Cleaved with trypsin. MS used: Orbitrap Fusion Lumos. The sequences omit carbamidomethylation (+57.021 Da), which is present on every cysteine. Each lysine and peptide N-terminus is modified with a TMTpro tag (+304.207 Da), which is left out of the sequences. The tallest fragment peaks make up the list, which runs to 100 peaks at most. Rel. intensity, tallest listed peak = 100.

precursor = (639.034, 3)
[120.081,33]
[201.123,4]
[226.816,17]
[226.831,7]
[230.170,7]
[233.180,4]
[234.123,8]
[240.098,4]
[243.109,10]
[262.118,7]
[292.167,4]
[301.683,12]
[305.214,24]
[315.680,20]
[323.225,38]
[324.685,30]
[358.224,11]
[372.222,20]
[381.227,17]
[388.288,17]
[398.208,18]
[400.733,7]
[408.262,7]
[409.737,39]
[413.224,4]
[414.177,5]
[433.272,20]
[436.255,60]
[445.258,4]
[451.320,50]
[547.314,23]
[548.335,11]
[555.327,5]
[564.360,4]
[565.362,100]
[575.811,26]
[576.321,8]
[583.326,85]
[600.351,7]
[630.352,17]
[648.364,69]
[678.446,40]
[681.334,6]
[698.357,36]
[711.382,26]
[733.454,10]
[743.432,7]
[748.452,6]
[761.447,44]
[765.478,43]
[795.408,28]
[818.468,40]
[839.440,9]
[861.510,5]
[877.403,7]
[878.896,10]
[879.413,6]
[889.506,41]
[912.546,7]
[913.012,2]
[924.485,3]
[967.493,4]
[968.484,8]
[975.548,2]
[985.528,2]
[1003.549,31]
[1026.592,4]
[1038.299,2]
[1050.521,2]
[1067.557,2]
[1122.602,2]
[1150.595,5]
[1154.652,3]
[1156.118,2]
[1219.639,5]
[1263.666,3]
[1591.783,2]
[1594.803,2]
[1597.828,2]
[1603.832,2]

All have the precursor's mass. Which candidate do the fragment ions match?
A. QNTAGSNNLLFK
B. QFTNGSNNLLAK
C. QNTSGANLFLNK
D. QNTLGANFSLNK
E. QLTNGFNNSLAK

D. Looking at matched b and y ions, we get 4 for A, 2 for B, 6 for C, 14 for D and 5 for E.

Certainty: confident
Fragment ions:
* 120.081 = imm(F)
* 201.123 = internal SL
* 234.123 = internal NF-28
* 243.109 = internal GAN
* 262.118 = internal NF
* 305.214 = cleaved tag
* 433.272 = b1
* 451.320 = y1
* 547.314 = b2
* 548.335 = y2-17
* 565.362 = y2
* 630.352 = b3-18
* 648.364 = b3
* 678.446 = y3
* 733.454 = a4
* 743.432 = b4-18
* 748.452 = y4-17
* 761.447 = b4
* 765.478 = y4
* 818.468 = b5
* 861.510 = a6
* 889.506 = b6
* 912.546 = y5
* 975.548 = a7
* 1003.549 = b7
* 1026.592 = y6
* 1154.652 = y8
* 1219.639 = b9-18